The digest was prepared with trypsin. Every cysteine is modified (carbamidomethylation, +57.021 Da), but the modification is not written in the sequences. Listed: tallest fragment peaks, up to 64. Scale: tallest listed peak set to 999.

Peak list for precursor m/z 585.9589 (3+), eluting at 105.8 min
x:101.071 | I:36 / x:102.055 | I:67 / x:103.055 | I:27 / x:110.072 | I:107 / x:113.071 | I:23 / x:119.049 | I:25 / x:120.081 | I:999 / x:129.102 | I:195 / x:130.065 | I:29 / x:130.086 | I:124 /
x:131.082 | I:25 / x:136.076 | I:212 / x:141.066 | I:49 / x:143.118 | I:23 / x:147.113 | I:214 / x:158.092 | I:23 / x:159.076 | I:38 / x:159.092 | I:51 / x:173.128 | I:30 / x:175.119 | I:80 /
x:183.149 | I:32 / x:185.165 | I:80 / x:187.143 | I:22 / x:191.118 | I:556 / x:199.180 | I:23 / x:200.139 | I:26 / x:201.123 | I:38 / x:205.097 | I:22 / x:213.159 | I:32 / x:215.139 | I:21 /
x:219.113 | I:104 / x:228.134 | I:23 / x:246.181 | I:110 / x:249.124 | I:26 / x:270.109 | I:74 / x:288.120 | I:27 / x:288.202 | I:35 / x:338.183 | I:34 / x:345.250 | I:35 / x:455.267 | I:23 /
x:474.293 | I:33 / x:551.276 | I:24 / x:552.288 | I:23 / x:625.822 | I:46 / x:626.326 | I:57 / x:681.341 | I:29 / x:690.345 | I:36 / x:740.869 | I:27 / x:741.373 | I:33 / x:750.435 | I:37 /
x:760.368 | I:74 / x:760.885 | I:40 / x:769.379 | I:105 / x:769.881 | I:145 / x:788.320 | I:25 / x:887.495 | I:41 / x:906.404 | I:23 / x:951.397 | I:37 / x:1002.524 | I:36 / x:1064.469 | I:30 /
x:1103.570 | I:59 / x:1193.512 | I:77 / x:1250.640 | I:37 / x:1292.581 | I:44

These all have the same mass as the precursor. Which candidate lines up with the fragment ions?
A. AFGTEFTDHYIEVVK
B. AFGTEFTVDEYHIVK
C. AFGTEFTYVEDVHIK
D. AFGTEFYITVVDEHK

Answer: A
How many b and y ions does each candidate match? 16 for A, 11 for B, 10 for C and 9 for D.

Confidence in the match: very strong, 99%
What each peak is: 102.055: imm E; 110.072: imm H; 120.081: imm F; 129.102: y1-H2O+; 130.086: y1-NH3+; 131.082: internal-GT-CO; 136.076: imm Y; 141.066: internal-GT-H2O; 147.113: y1+; 159.076: internal-GT; 173.128: y3++; 191.118: a2+; 205.097: internal-FG; 219.113: b2+; 246.181: y2+; 249.124: internal-FT; 270.109: internal-GTE-H2O; 288.120: internal-GTE; 345.250: y3+; 474.293: y4+; 552.288: y9++; 625.822: y10++; 626.326: y10++ iso1; 681.341: y11-H2O++; 690.345: y11++; 740.869: y12++; 741.373: y12++ iso1; 750.435: y6+; 760.368: y13-H2O++; 769.379: y13++; 769.881: y13++ iso1; 887.495: y7+; 1002.524: y8+; 1103.570: y9+; 1250.640: y10+